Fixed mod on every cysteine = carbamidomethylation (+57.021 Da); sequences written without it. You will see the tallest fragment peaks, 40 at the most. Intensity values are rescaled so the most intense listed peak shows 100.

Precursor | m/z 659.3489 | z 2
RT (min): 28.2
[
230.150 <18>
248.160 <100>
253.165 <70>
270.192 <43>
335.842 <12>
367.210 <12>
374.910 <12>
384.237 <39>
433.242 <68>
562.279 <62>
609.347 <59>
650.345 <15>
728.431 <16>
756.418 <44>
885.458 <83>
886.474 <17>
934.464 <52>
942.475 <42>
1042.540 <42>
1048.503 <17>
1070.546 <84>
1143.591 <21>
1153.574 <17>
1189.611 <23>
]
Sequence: VR[Methyl]NPQFEGQTK
Certainty: 0.90
Alternatives: none found
Modifications: methylation on R2 | Precursor mass error: -0.3 ppm | Cleavages seen: 7 of 10 | Stretches of unproven order: V1-R2, P4-Q5, T10-K11
Labelled peaks: 230.150 is y2-H2O; 248.160 is y2; 253.165 is b2-NH3; 270.192 is b2; 367.210 is b3-NH3; 384.237 is b3; 433.242 is y4; 562.279 is y5; 609.347 is b5; 650.345 is precursor-H2O(2+); 756.418 is b6; 885.458 is b7; 934.464 is y8; 942.475 is b8; 1042.540 is a9; 1048.503 is y9; 1070.546 is b9; 1153.574 is b10-H2O

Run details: Biological source: Nitrospira marina Nb-295. The sample: strain: Nb-295; material: cells. For digestion, trypsin was used. These spectra were measured on Q Exactive.